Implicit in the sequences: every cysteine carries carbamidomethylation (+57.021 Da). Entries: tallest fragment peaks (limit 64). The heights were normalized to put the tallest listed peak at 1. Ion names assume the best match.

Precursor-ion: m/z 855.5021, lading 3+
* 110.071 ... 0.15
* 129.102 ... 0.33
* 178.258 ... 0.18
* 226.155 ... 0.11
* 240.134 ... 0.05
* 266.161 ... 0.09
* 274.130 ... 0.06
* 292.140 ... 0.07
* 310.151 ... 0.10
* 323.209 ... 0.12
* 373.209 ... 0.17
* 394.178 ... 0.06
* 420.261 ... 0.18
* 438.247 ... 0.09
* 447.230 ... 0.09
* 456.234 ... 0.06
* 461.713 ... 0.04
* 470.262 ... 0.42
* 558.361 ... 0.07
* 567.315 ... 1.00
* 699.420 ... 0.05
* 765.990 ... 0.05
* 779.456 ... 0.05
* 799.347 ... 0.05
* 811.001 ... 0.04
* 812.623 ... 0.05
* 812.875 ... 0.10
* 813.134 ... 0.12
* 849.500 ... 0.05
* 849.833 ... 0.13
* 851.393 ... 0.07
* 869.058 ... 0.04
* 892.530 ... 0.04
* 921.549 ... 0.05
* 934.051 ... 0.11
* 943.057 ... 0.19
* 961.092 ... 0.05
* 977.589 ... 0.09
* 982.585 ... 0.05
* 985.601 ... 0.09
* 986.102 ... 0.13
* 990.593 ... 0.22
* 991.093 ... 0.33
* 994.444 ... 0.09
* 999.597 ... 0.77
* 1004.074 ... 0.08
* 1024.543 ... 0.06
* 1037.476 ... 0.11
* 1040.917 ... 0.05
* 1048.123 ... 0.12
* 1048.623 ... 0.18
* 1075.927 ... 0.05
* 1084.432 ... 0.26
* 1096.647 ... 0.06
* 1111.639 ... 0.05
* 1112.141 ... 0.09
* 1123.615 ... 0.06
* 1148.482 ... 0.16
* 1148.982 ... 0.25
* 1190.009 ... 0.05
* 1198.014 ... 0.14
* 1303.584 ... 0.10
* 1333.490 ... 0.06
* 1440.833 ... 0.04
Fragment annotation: int(PK) 226.155, int(PPK) 323.209, y3 373.209, int(PPPK) 420.261, y4 470.262, b5 558.361, y5 567.315, b15(2+) 811.001, precursor-H2O(3+) 849.500, precursor-NH3(3+) 849.833, b16(2+) 892.530, b17-H2O(2+) 934.051, b17(2+) 943.057, b18-H2O(2+) 990.593, b18-NH3(2+) 991.093, b18(2+) 999.597, y18(2+) 1004.074, b19(2+) 1048.123, b19(2+) M+1 1048.623, b20(2+) 1096.647, y20(2+) 1111.639, y20(2+) M+1 1112.141
Potential peptides:
1. KTISKTKGRPKAPQVYTIPPPKE (good, 90%)
Mods: none; Elemental formula: C117H198N32O32; Calculated monoisotopic mass: 2563.4850 Da; Precursor mass error: -0.2 ppm; Cleavages seen: 8 of 22; Measured neutral mass: 2563.484 Da; Residues whose order the peaks leave open: K1-I3, S4-K5, T6-V15, P21-E23

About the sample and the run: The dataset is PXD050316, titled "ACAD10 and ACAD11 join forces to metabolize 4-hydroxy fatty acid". Sample species: Homo sapiens. HA/SBP-tagged ACAD10 affinity-purified from HepG2 lysate with anti-HA or streptavidin beads; S-Trap digestion with trypsin/LysC; nano-LC reversed-phase C18 gradient; Orbitrap Fusion Lumos DDA with HCD, Orbitrap MS1/MS2; Proteome Discoverer Sequest search. The sample: material: cell lysate affinity pull-down; extract: anti-HA pull-down. Acquisition details: instrument Orbitrap Fusion Lumos, fragmentation HCD.